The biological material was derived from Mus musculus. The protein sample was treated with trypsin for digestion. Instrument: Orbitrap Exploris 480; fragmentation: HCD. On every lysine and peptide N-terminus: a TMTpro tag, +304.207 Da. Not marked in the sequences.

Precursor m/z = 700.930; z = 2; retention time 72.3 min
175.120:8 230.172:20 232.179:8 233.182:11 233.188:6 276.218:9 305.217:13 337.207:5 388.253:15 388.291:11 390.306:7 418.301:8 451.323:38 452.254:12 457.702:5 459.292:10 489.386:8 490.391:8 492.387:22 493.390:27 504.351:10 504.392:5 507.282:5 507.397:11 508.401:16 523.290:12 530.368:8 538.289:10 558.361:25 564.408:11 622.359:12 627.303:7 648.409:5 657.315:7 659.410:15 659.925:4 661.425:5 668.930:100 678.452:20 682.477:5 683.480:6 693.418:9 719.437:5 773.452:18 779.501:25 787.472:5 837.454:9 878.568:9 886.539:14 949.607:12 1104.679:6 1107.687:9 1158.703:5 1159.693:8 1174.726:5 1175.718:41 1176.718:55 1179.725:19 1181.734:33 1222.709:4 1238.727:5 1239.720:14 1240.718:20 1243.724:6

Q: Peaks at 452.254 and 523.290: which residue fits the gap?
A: The residue mass of alanine (A) is 71.037, which matches the gap of 71.036.

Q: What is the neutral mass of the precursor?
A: Result 1399.845 Da; calc: (m/z − 1.00728) × 2.

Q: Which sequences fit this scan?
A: M(+15.99)AVTNLK (prob. 0.99)

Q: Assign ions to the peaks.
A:
m/z 668.93: p-CH4SO++
m/z 451.32: y1
m/z 558.36: b3-CH4SO
m/z 779.50: y4
m/z 678.45: y3
m/z 773.45: b5-CH4SO
m/z 659.41: b4-CH4SO
m/z 886.54: b6-CH4SO
m/z 305.22: intact tag
m/z 949.61: y6
m/z 523.29: b2
m/z 622.36: b3
m/z 452.25: b1
m/z 564.41: y2
m/z 459.29: b2-CH4SO
m/z 837.45: b5
m/z 878.57: y5
m/z 661.43: y3-NH3

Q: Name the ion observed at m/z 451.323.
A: m/z 451.323 is assigned as y1, that is, the last residue (K), charge 1+.

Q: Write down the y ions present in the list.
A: y1, y2, y3, y4, y5 and y6.

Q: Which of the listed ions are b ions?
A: b1, b2, b3 and b5.